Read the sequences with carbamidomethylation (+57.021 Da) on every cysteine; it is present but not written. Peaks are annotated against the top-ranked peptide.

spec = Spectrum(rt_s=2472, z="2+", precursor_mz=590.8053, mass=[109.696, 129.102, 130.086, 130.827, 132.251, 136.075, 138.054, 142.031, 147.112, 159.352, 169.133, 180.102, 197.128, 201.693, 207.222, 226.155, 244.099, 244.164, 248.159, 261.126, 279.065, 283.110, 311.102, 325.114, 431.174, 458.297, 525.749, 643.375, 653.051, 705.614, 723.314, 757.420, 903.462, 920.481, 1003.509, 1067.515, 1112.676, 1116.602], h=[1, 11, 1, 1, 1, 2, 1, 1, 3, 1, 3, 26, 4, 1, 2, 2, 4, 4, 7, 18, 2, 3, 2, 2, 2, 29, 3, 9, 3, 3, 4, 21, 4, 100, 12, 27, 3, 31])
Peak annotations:
y1-18	129.102
y1-17	130.086
Y immonium	136.075
y1	147.112
b2-64	197.128
y2	248.159
b2	261.126
int. M[+15.9949]Y-28	283.110
int. M[+15.9949]Y	311.102
y4	458.297
y9-17^2+	525.749
y6	643.375
b6	723.314
y7	757.420
y8-17	903.462
y8	920.481
y9	1067.515
First choice: IM[+15.9949]YNGQPITK (very high, 99%)
Modifications: oxidation on M2
Formula: C52H85N13O16S
Error: +0.2 ppm
Intensity explained: 70%
Bonds covered: 7 of 9
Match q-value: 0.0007
Protein: Protein RCC2 (RCC2, Q9P258)
Organism: Homo sapiens
Measured neutral mass: 1179.596 Da

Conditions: The sample originates from Homo sapiens. Undigested sample; no protease applied. MS/MS acquired on Orbitrap Fusion Lumos.